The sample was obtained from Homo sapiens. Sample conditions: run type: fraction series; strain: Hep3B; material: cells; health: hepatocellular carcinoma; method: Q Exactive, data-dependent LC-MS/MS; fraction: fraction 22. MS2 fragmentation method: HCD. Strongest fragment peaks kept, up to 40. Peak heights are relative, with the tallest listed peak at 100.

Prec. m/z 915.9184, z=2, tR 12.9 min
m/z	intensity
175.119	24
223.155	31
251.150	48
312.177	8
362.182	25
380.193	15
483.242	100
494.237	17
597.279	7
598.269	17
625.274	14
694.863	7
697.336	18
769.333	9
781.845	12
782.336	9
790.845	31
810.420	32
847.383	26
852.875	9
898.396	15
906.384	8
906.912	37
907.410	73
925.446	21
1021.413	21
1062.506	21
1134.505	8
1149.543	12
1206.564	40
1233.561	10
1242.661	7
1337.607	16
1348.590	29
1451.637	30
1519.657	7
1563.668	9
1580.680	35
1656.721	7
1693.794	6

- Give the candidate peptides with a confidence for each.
  HLENMGSHDIVDGNHR
How sure: 0.99

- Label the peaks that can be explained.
  - y1, 175.12
- y2, 312.18
- y4, 483.24
- y5, 598.27
- y6, 697.34
- y7, 810.42
- y8, 925.45
- y9, 1062.51
- y10, 1149.54
- y11, 1206.56
- y12, 1337.61
- y13, 1451.64
- y14, 1580.68
- y14++, 790.85
- y15++, 847.38
- b2, 251.15
- b3, 380.19
- b4, 494.24
- b5, 625.27
- b7, 769.33
- b8, 906.38
- b9, 1021.41
- b10, 1134.51
- b11, 1233.56
- b12, 1348.59
- b14, 1519.66
- b15, 1656.72
- y14-NH3, 1563.67
- y14-H2O++, 781.85
- y14-NH3++, 782.34
- b3-H2O, 362.18
- a2, 223.16
- a5, 597.28
- parent-H2O++, 906.91
- parent-NH3++, 907.41

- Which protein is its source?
  Spectrin beta chain, erythrocytic (SPTB, P11277), residues 129 to 144; number of other genes with the same peptide: 2.

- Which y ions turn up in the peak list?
  y1, y2, y4, y5, y6, y7, y8, y9, y10, y11, y12, y13, y14 and y15.